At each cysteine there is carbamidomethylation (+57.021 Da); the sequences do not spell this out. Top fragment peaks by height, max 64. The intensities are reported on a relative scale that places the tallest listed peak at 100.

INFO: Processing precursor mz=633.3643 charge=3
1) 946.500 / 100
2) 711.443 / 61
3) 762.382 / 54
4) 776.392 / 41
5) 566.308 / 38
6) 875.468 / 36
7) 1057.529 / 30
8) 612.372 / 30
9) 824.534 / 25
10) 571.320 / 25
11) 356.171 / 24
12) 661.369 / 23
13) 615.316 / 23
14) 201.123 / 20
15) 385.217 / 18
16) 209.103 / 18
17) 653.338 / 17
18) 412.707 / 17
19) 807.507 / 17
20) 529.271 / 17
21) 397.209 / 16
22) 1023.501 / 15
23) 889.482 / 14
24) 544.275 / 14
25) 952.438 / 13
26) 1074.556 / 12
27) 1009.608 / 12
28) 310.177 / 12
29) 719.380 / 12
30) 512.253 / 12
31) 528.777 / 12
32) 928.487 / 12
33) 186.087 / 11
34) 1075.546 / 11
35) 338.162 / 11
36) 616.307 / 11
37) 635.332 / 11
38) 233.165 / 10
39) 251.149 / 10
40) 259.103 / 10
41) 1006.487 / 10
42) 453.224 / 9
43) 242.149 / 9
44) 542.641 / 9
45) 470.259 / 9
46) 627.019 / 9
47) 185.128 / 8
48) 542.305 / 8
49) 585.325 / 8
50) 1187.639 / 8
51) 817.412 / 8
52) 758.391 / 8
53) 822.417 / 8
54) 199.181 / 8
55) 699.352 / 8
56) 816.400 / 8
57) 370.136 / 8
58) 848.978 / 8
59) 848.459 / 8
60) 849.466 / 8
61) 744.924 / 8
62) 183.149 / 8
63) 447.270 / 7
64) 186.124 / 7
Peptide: KIIQQ(+0.98)VLQGLDYLHTK (uncertain, 55%); alternatively KIIQ(+0.98)QVLQGLDYLHTK (uncertain, 40%)
Positional isomers that this scan does not fully resolve.
Protein match: SRSF protein kinase 1 (SRPK1, Q96SB4)
Measured neutral mass: 1897.071 Da
Assignments under the best match: internal-QG 186.087; b4-H2O++ 233.165; internal-IQ 242.149; internal-LH 251.149; y3 385.217; internal-IQQ(+0.98)V 470.259; y9-H2O++ 528.777; y9-NH3++ 529.271; y10-H2O++ 585.325; b5 612.372; y5 661.369; b6 711.443; y6-H2O 758.391; y6 776.392; b7-NH3 807.507; b7 824.534; y7 889.482; y8-H2O 928.487; y8 946.500; b9 1009.608; y9-NH3 1057.529; y9 1074.556; y10 1187.639

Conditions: Derived from Homo sapiens. Sample details: run type: fraction series; material: cell lysate tryptic digest; method: 2D SCX-RP UHPLC-MS/MS, long gradients; fraction: SCX 500 mM salt step. Digestion was done with trypsin. Fragmentation mode: HCD.